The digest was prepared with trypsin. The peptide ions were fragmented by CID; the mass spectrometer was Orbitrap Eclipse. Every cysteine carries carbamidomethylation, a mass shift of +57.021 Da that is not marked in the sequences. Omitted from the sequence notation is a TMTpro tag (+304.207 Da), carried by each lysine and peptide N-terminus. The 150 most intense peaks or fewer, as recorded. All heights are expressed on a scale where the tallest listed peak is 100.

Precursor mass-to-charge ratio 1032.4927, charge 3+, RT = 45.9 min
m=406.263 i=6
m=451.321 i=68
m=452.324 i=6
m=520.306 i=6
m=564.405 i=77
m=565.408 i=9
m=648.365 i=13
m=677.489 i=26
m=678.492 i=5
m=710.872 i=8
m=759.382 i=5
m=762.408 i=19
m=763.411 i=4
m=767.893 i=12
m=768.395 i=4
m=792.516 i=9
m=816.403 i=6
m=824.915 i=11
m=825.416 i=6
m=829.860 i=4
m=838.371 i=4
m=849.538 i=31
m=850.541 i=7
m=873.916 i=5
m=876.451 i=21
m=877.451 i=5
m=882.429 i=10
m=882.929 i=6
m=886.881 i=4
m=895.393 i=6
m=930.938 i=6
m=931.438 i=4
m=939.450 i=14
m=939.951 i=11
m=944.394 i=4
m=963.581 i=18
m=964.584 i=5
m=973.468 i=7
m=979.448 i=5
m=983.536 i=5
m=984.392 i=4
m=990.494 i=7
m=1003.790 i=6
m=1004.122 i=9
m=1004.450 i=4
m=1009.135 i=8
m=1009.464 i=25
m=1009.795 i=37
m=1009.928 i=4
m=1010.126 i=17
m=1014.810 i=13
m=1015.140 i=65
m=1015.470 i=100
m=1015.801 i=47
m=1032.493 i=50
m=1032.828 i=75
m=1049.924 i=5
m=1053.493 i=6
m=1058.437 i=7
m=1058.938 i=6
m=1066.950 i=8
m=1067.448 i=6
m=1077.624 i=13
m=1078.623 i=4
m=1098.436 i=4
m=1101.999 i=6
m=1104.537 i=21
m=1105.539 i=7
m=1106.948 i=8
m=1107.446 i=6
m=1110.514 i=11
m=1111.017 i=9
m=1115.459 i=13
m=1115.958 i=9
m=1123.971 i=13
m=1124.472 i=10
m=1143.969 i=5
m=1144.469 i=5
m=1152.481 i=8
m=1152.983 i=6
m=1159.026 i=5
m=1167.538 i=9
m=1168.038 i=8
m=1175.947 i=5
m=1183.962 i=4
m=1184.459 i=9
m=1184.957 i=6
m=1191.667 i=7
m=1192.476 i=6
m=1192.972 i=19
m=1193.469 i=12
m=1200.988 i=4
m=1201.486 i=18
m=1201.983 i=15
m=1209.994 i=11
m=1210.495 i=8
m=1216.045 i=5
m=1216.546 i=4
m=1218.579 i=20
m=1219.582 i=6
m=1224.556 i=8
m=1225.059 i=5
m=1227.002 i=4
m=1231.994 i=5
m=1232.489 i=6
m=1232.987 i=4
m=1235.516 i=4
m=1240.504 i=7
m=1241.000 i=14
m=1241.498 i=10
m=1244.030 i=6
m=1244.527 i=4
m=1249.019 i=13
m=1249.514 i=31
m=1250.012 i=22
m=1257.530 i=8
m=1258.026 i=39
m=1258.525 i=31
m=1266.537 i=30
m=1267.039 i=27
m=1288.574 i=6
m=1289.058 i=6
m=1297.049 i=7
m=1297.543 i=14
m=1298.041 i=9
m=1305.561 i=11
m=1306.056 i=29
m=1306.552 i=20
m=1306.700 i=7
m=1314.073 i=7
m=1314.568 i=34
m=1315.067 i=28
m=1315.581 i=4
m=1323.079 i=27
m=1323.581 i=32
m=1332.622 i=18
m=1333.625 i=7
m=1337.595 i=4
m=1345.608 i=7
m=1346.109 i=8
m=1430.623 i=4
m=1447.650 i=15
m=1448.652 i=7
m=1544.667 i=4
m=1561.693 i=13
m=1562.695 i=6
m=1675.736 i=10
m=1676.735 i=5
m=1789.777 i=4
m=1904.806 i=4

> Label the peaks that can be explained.
406.263 (b1) | 451.321 (y1) | 452.324 (y1 isotope) | 520.306 (b2) | 564.405 (y2) | 565.408 (y2 isotope) | 648.365 (b3) | 677.489 (y3) | 678.492 (y3 isotope) | 710.872 (y10++) | 759.382 (y11-NH3++) | 762.408 (b4) | 763.411 (b4 isotope) | 767.893 (y11++) | 768.395 (y11++ isotope) | 792.516 (y4) | 816.403 (y12-NH3++) | 824.915 (y12++) | 825.416 (y12++ isotope) | 849.538 (y5) | 850.541 (y5 isotope) | 873.916 (y13-NH3++) | 876.451 (b5) | 877.451 (b5 isotope) | 882.429 (y13++) | 882.929 (y13++ isotope) | 930.938 (y14-NH3++) | 931.438 (y14-NH3++ isotope) | 939.450 (y14++) | 939.951 (y14++ isotope) | 963.581 (y6) | 964.584 (y6 isotope) | 973.468 (b6-NH3) | 990.494 (b6) | 1032.493 (parent+++) | 1032.828 (parent+++ isotope) | 1053.493 (y16++) | 1077.624 (y7) | 1078.623 (y7 isotope) | 1101.999 (y17-NH3++) | 1104.537 (b7) | 1105.539 (b7 isotope) | 1110.514 (y17++) | 1111.017 (y17++ isotope) | 1159.026 (y18-NH3++) | 1167.538 (y18++) | 1168.038 (y18++ isotope) | 1191.667 (y8) | 1216.045 (y19-NH3++) | 1216.546 (y19-NH3++ isotope) | 1218.579 (b8) | 1219.582 (b8 isotope) | 1224.556 (y19++) | 1225.059 (y19++ isotope) | 1306.700 (y9) | 1332.622 (b9) | 1333.625 (b9 isotope) | 1345.608 (y21++) | 1346.109 (y21++ isotope) | 1430.623 (b10-NH3) | 1447.650 (b10) | 1448.652 (b10 isotope) | 1544.667 (b11-NH3) | 1561.693 (b11) | 1562.695 (b11 isotope) | 1675.736 (b12) | 1676.735 (b12 isotope) | 1789.777 (b13) | 1904.806 (b14)

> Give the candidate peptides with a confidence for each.
TNQNNNNNNDNNNDNNNGDILK
P(correct): 99%

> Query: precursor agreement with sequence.
A theoretical m/z of 1032.4921 puts the error at +0.6 ppm.

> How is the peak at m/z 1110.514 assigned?
Assignment for m/z 1110.514: y17++, i.e. the last 17 residues (NNNNDNNNDNNNGDILK), charge 2+.

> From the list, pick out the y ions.
y1, y2, y3, y4, y5, y6, y7, y8, y9, y10, y11, y12, y13, y14, y16, y17, y18, y19 and y21.

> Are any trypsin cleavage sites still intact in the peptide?
No site was missed.